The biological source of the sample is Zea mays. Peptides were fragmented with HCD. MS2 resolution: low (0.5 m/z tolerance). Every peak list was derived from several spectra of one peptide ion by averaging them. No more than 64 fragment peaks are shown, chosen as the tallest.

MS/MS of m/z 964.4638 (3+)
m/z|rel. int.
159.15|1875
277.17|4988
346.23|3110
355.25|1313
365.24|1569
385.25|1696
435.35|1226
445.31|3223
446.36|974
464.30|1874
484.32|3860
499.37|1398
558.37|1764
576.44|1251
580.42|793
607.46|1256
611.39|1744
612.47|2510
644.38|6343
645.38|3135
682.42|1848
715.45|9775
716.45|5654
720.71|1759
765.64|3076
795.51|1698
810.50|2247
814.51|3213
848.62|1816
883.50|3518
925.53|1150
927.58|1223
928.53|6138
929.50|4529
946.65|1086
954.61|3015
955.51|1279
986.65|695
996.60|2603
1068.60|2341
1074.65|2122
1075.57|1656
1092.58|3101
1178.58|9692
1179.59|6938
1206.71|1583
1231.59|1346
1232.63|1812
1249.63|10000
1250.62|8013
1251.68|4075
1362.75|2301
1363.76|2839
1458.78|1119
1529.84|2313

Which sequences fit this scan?
FESVLGSKPEPSEAAIASYNVAC[Carbamidomethyl]SYSK
Probability: 0.99

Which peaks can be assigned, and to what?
{"277.17": "b2", "346.23": "b3-H2O", "435.35": "a4", "445.31": "b4-H2O", "446.36": "b4-H2O M+1", "484.32": "y4", "558.37": "b5-H2O", "576.44": "b5", "644.38": "y5", "645.38": "y5 M+1", "715.45": "y6", "716.45": "y6 M+1", "765.64": "b15 2+", "810.50": "y23 3+", "814.51": "y7", "848.62": "b8 or b17-H2O 2+", "927.58": "b9-H2O", "928.53": "y8", "929.50": "y8 M+1", "1074.65": "b10", "1075.57": "b10 M+1", "1178.58": "y10", "1179.59": "y10 M+1", "1231.59": "y11-H2O", "1232.63": "y11-NH3", "1249.63": "y11", "1250.62": "y11 M+1", "1362.75": "y12", "1363.76": "y26-H2O 2+", "1458.78": "b14", "1529.84": "b15"}

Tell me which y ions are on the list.
y4, y5, y6, y7, y8, y10, y11, y12 and y23.

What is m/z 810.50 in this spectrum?
The m/z 810.50 peak is y23 3+, meaning the last 23 residues (LGSKPEPSEAAIASYNVACSYSK), charge 3+.

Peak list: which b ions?
b2, b5, b10, b14 and b15.